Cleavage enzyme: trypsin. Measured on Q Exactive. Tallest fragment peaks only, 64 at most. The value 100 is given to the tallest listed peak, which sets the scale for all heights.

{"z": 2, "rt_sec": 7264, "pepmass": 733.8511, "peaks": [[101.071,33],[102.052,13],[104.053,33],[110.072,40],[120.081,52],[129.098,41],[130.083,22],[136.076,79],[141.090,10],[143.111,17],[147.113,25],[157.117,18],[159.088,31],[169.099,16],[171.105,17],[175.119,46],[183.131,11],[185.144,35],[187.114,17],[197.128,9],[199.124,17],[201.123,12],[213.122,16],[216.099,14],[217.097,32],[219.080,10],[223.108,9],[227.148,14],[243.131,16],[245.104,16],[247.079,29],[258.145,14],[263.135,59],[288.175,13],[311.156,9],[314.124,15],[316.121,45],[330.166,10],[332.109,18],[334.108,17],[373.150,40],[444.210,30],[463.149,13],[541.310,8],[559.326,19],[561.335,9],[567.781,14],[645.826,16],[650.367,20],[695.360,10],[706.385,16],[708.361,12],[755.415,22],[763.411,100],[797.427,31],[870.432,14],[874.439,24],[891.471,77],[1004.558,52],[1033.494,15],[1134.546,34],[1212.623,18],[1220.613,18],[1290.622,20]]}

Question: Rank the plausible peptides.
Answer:
* MDSELQGFLEAAR	secure

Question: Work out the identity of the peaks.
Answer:
175.119 → y1
559.326 → y5
706.385 → y6
763.411 → y7
891.471 → y8
1004.558 → y9
1220.613 → y11
247.079 → b2
334.108 → b3
463.149 → b4
541.310 → y5-H2O
874.439 → y8-NH3
219.080 → a2
330.166 → SEL internal
332.109 → DSE internal
101.071 → imm Q
104.053 → imm M
120.081 → imm F

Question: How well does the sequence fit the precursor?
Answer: We calculate m/z 733.8508, so the error is +0.4 ppm.

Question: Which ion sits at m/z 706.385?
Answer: The peak at m/z 706.385 comes from y6, that is, the last 6 residues (FLEAAR), charge 1+.